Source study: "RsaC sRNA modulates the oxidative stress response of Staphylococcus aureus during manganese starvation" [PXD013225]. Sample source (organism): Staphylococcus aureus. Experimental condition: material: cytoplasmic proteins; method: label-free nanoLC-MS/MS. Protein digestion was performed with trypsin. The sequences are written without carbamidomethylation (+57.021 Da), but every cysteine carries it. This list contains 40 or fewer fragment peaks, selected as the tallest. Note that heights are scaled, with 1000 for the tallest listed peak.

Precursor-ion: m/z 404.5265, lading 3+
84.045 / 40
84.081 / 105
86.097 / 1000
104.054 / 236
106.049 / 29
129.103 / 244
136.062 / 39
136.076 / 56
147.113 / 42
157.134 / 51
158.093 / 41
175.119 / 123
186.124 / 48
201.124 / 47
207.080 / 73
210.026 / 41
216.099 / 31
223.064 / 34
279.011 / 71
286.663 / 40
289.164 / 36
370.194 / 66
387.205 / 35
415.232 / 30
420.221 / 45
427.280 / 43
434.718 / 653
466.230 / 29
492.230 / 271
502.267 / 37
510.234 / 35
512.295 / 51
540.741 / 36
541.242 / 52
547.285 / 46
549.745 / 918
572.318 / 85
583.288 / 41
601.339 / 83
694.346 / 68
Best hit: IDDERYSTGR
Conf.: 99%
Other possibilities: n/a
Cleavages seen: 7 of 9
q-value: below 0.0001
Neutral mass: 1210.558 Da
Residues whose order the peaks leave open: S7-G9
Ion assignments: 86.097 (L/I immonium) | 549.745 (y_9 2+) | 434.718 (y_7 2+) | 492.230 (y_8 2+) | 175.119 (y_1) | 370.194 (y_6 2+) | 136.076 (Y immonium) | 201.124 (a_2) | 420.221 (y_4) | 583.288 (y_5) | 158.093 (y_1-NH3) | 84.045 (E-H2O immonium) | 540.741 (y_9-H2O 2+)